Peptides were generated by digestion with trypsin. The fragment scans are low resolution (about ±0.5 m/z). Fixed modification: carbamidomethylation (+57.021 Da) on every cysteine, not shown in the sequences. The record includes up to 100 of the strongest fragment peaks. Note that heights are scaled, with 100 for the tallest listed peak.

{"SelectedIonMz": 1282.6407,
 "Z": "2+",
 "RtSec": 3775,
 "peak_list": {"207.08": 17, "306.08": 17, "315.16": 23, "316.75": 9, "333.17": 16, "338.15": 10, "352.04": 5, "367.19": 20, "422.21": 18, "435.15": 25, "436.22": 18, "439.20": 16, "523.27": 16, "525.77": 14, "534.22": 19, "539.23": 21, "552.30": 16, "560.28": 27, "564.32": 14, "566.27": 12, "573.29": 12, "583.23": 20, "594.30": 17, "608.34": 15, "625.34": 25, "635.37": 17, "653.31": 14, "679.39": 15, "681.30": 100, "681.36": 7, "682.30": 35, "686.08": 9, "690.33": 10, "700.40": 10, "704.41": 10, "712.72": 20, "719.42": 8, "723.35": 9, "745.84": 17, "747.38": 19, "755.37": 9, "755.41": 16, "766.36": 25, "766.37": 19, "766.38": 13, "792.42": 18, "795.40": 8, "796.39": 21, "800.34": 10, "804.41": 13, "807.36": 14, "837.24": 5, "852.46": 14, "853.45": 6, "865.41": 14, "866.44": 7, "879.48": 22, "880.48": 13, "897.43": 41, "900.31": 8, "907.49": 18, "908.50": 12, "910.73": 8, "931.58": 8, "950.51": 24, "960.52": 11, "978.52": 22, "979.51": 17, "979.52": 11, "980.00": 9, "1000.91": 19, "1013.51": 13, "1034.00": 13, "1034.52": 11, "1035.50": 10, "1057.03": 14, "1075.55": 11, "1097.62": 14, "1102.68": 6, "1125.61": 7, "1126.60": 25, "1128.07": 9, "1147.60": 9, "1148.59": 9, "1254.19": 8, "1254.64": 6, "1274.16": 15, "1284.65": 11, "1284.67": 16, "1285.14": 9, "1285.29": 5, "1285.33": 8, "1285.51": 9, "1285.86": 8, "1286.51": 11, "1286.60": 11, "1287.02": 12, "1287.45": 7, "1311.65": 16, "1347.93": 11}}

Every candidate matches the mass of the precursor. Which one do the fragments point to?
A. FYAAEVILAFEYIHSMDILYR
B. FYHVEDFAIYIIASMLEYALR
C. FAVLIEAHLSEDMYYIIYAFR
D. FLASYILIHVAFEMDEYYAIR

The answer is FYAAEVILAFEYIHSMDILYR, option A.

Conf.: 99%
Annotated peaks:
- y2, 338.15
- b4-H2O, 435.15
- y4 or b5-H2O, 564.32
- a6, 653.31
- y5, 679.39
- b6, 681.30
- a7, 766.36
- y6-H2O, 792.42
- a8 or y7-H2O, 879.48
- y7, 897.43
- b8, 907.49
- b8 M+1, 908.50
- a9, 950.51
- b9-H2O, 960.52
- b9, 978.52
- b9 M+1, 979.51
- y8, 1034.52
- b10, 1125.61
- y9, 1147.60
- b11, 1254.64